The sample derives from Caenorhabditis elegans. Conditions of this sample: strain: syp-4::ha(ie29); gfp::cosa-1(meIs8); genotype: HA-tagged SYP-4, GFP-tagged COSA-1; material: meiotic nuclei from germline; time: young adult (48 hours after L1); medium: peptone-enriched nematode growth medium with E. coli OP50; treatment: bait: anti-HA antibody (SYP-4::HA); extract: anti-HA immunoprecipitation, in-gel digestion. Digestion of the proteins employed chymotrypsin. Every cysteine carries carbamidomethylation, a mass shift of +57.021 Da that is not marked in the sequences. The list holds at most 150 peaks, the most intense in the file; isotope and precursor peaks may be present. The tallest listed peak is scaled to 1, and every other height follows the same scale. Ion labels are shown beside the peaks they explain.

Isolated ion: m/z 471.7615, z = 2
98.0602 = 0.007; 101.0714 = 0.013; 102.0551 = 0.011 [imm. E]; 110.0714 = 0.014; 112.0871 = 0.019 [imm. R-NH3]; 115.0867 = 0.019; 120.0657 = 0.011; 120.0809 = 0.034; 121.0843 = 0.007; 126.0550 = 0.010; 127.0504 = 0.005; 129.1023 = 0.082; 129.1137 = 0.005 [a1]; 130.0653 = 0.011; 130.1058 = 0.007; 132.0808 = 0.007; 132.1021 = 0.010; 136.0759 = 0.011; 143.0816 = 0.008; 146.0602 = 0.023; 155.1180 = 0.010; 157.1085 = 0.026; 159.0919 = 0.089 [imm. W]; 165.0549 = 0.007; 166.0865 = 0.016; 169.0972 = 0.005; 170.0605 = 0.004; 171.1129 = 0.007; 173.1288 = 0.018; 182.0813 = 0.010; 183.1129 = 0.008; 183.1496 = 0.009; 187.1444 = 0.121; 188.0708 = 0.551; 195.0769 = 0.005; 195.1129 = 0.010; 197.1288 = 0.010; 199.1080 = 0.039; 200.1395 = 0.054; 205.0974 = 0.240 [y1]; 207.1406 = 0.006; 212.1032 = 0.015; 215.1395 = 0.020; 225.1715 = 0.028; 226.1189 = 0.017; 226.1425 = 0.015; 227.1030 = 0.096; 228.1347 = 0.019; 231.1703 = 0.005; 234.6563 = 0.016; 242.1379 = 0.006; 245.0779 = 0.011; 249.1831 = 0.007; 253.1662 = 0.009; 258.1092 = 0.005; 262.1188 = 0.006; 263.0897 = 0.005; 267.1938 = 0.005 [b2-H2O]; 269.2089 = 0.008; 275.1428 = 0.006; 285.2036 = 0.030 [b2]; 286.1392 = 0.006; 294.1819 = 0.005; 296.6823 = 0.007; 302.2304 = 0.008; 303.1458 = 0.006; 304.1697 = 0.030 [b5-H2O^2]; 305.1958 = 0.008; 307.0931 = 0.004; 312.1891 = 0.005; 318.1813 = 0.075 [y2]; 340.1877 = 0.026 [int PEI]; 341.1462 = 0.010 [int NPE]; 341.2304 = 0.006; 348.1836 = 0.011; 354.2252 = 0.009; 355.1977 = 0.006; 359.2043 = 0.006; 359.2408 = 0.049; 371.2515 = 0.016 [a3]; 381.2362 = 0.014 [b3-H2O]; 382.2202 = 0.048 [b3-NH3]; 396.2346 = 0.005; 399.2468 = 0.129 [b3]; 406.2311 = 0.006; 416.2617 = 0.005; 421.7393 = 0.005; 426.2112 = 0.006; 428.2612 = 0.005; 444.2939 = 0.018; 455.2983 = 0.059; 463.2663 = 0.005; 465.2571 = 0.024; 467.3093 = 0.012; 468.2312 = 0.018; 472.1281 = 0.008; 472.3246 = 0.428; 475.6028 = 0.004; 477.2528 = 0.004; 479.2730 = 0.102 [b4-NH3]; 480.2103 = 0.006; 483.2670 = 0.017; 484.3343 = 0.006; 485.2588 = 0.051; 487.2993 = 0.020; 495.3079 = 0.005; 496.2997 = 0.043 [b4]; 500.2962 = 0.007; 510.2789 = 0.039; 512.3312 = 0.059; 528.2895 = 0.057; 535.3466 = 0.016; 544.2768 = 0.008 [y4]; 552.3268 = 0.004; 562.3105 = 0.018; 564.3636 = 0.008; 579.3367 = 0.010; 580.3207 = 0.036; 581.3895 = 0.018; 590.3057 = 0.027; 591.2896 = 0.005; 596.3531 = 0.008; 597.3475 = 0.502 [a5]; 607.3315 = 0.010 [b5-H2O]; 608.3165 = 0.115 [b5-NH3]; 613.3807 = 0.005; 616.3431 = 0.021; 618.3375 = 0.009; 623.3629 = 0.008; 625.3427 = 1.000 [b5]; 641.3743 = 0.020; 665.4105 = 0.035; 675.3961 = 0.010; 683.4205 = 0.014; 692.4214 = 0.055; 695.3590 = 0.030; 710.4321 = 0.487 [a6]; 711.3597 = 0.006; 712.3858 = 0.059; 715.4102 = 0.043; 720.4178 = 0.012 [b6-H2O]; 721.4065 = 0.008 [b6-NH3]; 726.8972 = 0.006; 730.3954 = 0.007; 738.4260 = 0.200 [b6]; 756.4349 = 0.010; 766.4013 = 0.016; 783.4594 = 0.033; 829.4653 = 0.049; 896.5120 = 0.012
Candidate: RKNPEIW [very high]
PTMs: none
Calculated monoisotopic mass: 941.5083 Da
Precursor mass error: +0.2 ppm
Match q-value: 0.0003
From protein: tRNA (cytosine(34)-C(5))-methyltransferase (nsun-2, Q9BL15)
Position in protein: 267-273
Protein's organism: Caenorhabditis elegans
Observed mass: 941.508 Da